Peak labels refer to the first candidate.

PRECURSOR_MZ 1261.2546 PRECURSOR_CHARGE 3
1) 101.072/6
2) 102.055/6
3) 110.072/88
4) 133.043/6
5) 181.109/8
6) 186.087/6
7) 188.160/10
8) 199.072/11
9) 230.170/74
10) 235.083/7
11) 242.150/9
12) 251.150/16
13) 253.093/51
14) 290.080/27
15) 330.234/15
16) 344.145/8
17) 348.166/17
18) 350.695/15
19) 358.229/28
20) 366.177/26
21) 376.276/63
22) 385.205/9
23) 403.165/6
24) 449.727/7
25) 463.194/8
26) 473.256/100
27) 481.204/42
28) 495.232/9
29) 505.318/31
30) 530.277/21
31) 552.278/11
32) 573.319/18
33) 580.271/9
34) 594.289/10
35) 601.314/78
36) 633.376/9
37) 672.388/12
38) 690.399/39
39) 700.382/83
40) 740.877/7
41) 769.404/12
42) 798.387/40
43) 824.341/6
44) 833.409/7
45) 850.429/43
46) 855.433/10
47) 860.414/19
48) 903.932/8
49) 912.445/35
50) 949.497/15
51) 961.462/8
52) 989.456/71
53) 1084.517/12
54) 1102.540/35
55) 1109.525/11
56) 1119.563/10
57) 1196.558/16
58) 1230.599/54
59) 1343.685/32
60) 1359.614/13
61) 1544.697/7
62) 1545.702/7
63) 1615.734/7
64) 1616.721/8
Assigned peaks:
376.276	y1 +K(tmt)
505.318	y2 +E
633.376	y3 +Q
690.399	y4 +G
850.429	y5 +C(cam)
949.497	y6 +V
1109.525	y7 +C(cam)
1196.558	y8 +S
1359.614	y9 +Y
1544.697	y11 +GQ
1615.734	y12 +A
358.229	b1 +(tmt)-Q
473.256	b2 +D
530.277	b3 +G
601.314	b4 +A
700.382	b5 +V
860.414	b6 +C(cam)
989.456	b7 +E
1102.540	b8 +L
1230.599	b9 +Q
1343.685	b10 +I
740.877	b11++ +H
798.387	b12++ +D
912.445	b14++ +LD
672.388	y4-H2O
833.409	y5-NH3
903.932	b14-NH3++
330.234	a1
573.319	a4
961.462	a7
186.087	internal-GQ
242.150	internal-LQ
251.150	internal-IH
253.093	internal-HD
290.080	internal-C(cam)E
344.145	internal-DLD
366.177	internal-IHD
403.165	internal-C(cam)EL
481.204	internal-HDLD
101.072	immonium Q
102.055	immonium E
110.072	immonium H
133.043	immonium C(cam)
230.170	cleaved tag
1545.702	y11 13C
Call: (tmt)-QDGAVC(cam)ELQIHDLDVEDAGQYSC(cam)VC(cam)GQEK(tmt)
Confidence: 99%
Not ruled out: n/a
Modifications: a TMT 6/10/11-plex tag on the N-terminus, carbamidomethylation on C6, carbamidomethylation on C23, carbamidomethylation on C25 and a TMT 6/10/11-plex tag on K29; Chemical formula: C151[13C]8H251N41[15N]2O57S3; Monoisotopic mass: 3780.7435 Da; Error: -0.4 ppm; Cleavages seen: 24 of 28; From protein: Obscurin (Obscn, A2AAJ9); Location: 4355-4383; Organism: Mus musculus

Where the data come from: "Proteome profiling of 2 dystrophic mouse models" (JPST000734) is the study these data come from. Taxon: Mus musculus. The sample: strain: C57BL/6 background; material: tibialis anterior muscle; health: mixed: healthy and Duchenne muscular dystrophy models; multiplexed genotypes: wild type, mdx, mdx52 (3 mice each); fraction: IEF fraction 08. The protein sample was treated with trypsin for digestion. Instrument = Q Exactive; fragmentation = HCD.